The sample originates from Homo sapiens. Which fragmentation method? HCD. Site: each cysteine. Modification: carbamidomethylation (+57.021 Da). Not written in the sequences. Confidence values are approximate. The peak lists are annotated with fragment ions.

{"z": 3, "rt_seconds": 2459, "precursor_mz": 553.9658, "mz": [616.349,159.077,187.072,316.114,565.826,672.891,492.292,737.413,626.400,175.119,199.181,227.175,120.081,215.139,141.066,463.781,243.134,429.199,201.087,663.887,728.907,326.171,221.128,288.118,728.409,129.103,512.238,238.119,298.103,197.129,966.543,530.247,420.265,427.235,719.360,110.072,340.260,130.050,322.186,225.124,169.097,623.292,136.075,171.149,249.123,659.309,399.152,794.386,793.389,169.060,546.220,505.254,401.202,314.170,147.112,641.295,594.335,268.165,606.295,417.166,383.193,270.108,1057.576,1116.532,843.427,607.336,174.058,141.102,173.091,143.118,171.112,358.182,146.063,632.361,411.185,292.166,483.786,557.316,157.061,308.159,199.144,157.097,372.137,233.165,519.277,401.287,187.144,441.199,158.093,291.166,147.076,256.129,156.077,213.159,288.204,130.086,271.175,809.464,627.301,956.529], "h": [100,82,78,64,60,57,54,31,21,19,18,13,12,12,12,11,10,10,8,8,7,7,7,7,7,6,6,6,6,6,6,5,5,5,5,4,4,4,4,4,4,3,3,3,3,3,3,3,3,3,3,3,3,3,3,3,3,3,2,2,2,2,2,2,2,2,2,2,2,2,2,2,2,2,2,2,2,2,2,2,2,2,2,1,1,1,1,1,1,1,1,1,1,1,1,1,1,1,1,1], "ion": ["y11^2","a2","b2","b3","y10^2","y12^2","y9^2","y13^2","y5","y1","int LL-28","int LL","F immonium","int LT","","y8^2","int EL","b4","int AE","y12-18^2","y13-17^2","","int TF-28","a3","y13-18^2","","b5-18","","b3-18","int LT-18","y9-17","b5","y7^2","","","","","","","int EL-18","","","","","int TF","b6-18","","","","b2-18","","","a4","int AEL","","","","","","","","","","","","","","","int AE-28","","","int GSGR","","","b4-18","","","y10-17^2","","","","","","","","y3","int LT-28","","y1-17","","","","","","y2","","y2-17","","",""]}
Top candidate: DAELTFGSGRPQLLR
How sure: 99%
Error: +0.9 ppm; Explained intensity: 83%; Taxon: Homo sapiens